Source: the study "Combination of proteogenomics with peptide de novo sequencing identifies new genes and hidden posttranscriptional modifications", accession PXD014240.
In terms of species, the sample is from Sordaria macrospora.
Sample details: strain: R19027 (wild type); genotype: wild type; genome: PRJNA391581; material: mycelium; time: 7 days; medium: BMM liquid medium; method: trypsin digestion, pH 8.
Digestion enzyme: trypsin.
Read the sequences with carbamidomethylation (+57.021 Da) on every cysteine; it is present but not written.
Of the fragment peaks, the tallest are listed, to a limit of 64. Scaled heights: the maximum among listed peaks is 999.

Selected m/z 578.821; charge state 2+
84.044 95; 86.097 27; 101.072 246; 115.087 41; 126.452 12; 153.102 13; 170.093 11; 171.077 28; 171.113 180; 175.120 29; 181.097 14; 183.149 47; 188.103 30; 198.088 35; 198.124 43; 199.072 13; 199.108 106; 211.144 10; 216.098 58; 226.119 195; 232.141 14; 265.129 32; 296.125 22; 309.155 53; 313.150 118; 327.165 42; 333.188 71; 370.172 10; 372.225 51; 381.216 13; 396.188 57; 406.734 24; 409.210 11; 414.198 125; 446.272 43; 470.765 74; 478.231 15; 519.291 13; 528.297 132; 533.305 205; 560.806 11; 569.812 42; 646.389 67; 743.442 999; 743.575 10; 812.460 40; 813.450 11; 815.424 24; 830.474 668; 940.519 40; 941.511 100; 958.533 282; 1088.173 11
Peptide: TPQSPISITGR (99%)
Modifications: none
Formula: C49H85N15O17
Matched intensity: 94%
Source protein: Elongation factor 1 alpha-like protein (SMACR_06156, A0A8S8ZEB7)
Position in protein: 395-405
Residues whose order the peaks leave open: none
Peak assignments:
84.044 95 <immonium Q-NH3>; 86.097 27 <immonium L/I>; 101.072 246 <immonium Q>; 115.087 41 <unknown>; 126.452 12 <unknown>; 153.102 13 <unknown>; 170.093 11 <unknown>; 171.077 28 <unknown>; 171.113 180 <a2>; 175.120 29 <y1>; 181.097 14 <b2-H2O>; 183.149 47 <int(PI-CO)>; 188.103 30 <int(QS-CO)>; 198.088 35 <int(QS-H2O)>; 198.124 43 <int(PQ-CO)>; 199.072 13 <unknown>; 199.108 106 <b2>; 211.144 10 <int(PI)>; 216.098 58 <int(QS)>; 226.119 195 <int(PQ)>; 232.141 14 <y2>; 265.129 32 <unknown>; 296.125 22 <unknown>; 309.155 53 <b3-H2O>; 313.150 118 <int(PQS)>; 327.165 42 <b3>; 333.188 71 <y3>; 370.172 10 <unknown>; 372.225 51 <y7²⁺>; 381.216 13 <unknown>; 396.188 57 <b4-H2O>; 406.734 24 <y8-H2O²⁺>; 409.210 11 <unknown>; 414.198 125 <b4>; 446.272 43 <y4>; 470.765 74 <y9-H2O²⁺>; 478.231 15 <unknown>; 519.291 13 <y10-H2O²⁺>; 528.297 132 <y10²⁺>; 533.305 205 <y5>; 560.806 11 <unknown>; 569.812 42 <p-H2O²⁺>; 646.389 67 <y6>; 743.442 999 <y7>; 743.575 10 <unknown>; 812.460 40 <y8-H2O>; 813.450 11 <y8-NH3>; 815.424 24 <unknown>; 830.474 668 <y8>; 940.519 40 <y9-H2O>; 941.511 100 <y9-NH3>; 958.533 282 <y9>; 1088.173 11 <unknown>